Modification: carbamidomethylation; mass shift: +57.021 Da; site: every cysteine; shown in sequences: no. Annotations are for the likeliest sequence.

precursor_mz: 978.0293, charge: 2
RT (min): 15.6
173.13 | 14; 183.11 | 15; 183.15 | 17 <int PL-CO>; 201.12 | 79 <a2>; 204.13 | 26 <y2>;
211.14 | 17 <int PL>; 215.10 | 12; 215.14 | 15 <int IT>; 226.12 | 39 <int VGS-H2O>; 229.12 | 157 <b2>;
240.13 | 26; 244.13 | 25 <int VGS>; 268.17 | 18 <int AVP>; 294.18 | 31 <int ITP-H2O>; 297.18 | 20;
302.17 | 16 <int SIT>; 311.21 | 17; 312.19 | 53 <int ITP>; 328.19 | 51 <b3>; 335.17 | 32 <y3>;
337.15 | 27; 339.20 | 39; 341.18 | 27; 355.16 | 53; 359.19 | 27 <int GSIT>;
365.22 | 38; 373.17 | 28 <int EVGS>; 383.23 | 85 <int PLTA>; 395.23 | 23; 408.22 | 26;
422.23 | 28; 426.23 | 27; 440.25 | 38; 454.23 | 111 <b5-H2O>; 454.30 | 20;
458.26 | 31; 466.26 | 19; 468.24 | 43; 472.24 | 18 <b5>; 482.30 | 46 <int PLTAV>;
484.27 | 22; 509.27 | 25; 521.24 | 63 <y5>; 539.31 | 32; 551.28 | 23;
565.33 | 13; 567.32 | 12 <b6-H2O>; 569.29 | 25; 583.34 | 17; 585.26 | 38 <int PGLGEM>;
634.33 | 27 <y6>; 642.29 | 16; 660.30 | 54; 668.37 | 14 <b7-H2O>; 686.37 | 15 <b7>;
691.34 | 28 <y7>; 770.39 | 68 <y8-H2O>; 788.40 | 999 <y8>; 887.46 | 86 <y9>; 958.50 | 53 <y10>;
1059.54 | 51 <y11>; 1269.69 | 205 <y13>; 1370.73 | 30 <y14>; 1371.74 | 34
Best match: VEVGSITPLTAVPGLGEMGK (0.99)
Modifications: none; Theoretical neutral mass: 1954.0445 Da; Share of listed intensity explained: 76%; Bond coverage: 14 of 19; Precursor neutral mass: 1954.044 Da; Residues the ladder does not order: V1-E2, G4-S5, P8-L9, G16-E17, G19-K20

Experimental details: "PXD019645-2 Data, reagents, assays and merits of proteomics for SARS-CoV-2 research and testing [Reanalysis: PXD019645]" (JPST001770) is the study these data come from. Enzyme: trypsin. For these measurements the instrument was Orbitrap Fusion Lumos.